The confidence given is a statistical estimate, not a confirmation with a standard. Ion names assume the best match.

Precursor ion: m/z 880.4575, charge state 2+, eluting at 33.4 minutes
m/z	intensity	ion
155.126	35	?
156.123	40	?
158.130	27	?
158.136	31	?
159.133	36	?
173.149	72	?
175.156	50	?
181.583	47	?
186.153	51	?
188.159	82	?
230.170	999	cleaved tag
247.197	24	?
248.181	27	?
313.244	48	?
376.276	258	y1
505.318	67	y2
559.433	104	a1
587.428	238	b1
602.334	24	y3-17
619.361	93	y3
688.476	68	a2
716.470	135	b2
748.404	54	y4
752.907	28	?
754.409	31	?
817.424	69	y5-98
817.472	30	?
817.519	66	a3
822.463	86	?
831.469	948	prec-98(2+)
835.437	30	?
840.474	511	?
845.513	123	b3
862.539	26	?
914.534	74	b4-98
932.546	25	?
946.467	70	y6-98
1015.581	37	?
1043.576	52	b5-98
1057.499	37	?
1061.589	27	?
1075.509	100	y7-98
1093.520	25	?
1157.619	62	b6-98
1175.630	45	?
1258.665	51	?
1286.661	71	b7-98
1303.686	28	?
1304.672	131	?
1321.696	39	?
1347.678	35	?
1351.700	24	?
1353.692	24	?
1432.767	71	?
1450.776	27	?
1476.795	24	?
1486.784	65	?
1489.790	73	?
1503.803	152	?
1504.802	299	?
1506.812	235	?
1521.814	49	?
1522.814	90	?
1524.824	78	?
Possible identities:
1. [+229.1629]-K[+229.1629]EES[+79.9663]ENEK[+229.1629]: 99%
Modified residues: a TMT 6/10/11-plex tag on the N-terminus, a TMT 6/10/11-plex tag on K1, phosphorylation on S4 and a TMT 6/10/11-plex tag on K8; Elemental formula: C63[13C]12H126N14[15N]3O28P; Error: -0.3 ppm; Intensity explained: 55%; Cleavages seen: 7 of 7; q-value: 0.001; Residues the ladder does not order: none

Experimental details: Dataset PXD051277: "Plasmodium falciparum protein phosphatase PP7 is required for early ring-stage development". Species: Plasmodium falciparum 3D7. Sample details: strain: 3D7 DiCre PP7-HA:loxP; material: schizonts (saponin-lysed parasite pellet); medium: RPMI 1640 with Albumax II in human erythrocytes; extract: SMOAC phosphopeptide enrichment, basic reversed-phase fractionation; tmt channels: vehicle (DMSO) vs rapamycin-induced PP7 disruption, 5 each; fraction: fraction 4. Proteolysis: trypsin. Instrument used: Orbitrap Eclipse. Fragmentation used: HCD.